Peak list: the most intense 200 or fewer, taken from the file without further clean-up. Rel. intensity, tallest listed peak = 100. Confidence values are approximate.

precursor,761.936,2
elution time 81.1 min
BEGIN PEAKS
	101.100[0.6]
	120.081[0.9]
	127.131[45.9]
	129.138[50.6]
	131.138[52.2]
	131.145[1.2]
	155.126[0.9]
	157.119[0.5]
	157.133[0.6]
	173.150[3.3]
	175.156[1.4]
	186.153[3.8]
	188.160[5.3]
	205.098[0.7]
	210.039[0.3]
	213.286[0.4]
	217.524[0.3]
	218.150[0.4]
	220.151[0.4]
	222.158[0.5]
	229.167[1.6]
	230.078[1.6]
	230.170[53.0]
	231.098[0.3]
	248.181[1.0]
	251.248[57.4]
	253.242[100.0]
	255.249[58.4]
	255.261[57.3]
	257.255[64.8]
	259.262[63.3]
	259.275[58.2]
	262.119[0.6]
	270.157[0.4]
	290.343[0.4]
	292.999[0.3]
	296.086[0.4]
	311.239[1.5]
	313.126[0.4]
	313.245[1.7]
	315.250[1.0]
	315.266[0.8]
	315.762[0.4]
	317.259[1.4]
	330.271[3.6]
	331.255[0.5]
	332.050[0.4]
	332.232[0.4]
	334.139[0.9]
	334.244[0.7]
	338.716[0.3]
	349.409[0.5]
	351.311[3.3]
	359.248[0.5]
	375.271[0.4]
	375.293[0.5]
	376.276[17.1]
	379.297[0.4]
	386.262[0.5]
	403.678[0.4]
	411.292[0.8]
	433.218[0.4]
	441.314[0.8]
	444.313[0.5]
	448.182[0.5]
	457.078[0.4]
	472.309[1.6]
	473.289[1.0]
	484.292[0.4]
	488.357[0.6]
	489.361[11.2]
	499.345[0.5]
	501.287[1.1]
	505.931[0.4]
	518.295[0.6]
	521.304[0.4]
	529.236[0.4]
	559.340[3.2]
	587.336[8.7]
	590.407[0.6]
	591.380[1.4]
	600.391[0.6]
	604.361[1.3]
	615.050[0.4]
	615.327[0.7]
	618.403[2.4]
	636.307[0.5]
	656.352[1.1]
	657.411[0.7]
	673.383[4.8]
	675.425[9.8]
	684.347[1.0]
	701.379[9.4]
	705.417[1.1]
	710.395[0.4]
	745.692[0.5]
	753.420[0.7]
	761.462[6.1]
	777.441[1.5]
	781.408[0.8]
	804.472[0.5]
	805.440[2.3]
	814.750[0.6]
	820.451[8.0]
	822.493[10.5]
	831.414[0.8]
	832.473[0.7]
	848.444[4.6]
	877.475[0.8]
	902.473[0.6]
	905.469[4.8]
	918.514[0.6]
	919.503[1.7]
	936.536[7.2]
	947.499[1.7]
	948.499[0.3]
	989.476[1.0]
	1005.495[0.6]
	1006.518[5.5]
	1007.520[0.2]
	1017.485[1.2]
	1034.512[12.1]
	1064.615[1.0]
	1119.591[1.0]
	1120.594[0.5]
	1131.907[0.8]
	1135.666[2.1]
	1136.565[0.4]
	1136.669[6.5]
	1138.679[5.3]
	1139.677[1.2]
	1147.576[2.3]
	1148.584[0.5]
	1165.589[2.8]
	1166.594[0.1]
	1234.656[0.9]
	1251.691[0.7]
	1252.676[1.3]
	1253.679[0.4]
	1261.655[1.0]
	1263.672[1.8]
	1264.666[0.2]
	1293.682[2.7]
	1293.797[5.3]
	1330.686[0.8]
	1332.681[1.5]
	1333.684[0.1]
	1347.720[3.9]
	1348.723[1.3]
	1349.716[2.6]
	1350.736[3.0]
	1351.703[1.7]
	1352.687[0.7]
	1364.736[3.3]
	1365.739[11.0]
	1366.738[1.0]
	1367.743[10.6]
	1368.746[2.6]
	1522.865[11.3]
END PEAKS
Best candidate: NDK[TMT6plex]NFGELK[TMT6plex]
Confidence in the match: firm
Intensity explained: 36% | Cleavages seen: 7 of 8 | Order not fixed by the main ion series: N1-D2
Ion assignments: 120.081 immonium F; 127.131 reporter; 129.138 reporter; 131.138 reporter; 131.145 reporter; 230.078 b2+; 230.170 tag ion; 359.248 y1-NH3+; 376.276 y1+; 489.361 y2+; 559.340 a3+; 587.336 b3+; 600.391 y3-H2O+; 618.403 y3+; 657.411 y4-H2O+; 673.383 a4+; 675.425 y4+; 684.347 b4-NH3+; 701.379 b4+; 753.420 precursor-NH3++; 820.451 a5+; 822.493 y5+; 831.414 b5-NH3+; 848.444 b5+; 877.475 a6+; 905.469 b6+; 919.503 y6-NH3+; 936.536 y6+; 1006.518 a7+; 1007.520 a7+ 13C; 1017.485 b7-NH3+; 1034.512 b7+; 1293.797 y7+; 1522.865 precursor+

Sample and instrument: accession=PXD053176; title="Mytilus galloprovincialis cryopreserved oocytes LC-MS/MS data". The sample was prepared from Mytilus galloprovincialis. The study tests how two cryoprotectants, dimethyl sulfoxide and ethylene glycol, affect Mediterranean mussel oocytes, either alone with flash freezing or followed by monitored slow freezing, against seawater controls. Oocytes from four females were split into five treatments. The 20 samples were TMT-labelled and pooled, so each run holds a mix of conditions. Recorded for this sample: material: oocytes; multiplexed conditions: seawater control, DMSO 1.5 M, ethylene glycol 1.5 M, each cryoprotectant with flash freezing or monitored slow freezing; fraction: 4. Digested with trypsin. Measured on LTQ Orbitrap Elite.